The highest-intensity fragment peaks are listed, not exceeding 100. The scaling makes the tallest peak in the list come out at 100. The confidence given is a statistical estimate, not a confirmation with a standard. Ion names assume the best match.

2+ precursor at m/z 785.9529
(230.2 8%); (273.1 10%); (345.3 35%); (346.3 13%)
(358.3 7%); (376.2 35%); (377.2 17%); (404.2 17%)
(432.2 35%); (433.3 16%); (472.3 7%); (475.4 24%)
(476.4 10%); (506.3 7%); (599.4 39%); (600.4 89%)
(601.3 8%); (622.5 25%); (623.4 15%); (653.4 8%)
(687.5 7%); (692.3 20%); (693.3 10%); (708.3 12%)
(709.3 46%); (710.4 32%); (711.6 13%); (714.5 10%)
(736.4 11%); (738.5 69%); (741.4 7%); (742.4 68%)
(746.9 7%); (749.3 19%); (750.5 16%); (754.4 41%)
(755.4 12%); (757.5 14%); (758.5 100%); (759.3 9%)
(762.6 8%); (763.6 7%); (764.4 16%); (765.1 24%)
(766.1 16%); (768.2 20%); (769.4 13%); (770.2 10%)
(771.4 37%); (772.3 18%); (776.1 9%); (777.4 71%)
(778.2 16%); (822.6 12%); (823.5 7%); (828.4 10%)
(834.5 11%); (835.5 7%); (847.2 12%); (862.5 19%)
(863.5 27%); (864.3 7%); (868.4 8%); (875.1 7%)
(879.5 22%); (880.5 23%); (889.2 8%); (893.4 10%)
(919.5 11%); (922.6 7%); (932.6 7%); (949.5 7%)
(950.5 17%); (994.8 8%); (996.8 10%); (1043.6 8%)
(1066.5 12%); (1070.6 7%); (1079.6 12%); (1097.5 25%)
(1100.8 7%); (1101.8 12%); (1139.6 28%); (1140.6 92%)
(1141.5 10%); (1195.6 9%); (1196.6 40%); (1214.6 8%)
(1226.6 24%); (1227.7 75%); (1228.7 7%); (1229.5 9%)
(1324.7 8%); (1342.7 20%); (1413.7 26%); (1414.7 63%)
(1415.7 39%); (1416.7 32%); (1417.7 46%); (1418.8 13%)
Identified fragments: 376.2 -> y1; 475.4 -> y2; 622.5 -> y3; 709.3 -> y4; 822.6 -> y5; 879.5 -> y6; 1139.6 -> y8; 1226.6 -> y9; 345.3 -> b1; 432.2 -> b2; 692.3 -> b4; 749.3 -> b5; 862.5 -> b6; 949.5 -> b7; 1195.6 -> b9; 358.3 -> y1-H2O; 404.2 -> a2; 476.4 -> y2 M+1; 693.3 -> b4 M+1; 823.5 -> y5 M+1
Peptide: (+229.16)-DSPYGLSFVK(+229.16)
How sure: confident, 99%
Modifications: a TMT 6/10/11-plex tag on the N-terminus and a TMT 6/10/11-plex tag on K10
Elemental formula: C68[13C]8H117N13[15N]2O20
Theoretical neutral mass: 1569.8808 Da
Share of listed intensity explained: 20%
Bonds covered: 8 of 9
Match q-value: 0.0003

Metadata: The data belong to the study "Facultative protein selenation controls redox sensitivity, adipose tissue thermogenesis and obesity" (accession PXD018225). Sampled organism(s): Mus musculus. The digestion used trypsin. Precursors were fragmented using CID; instrument: LTQ Orbitrap Velos. Fragment masses are of low resolution, good to about 0.5 m/z.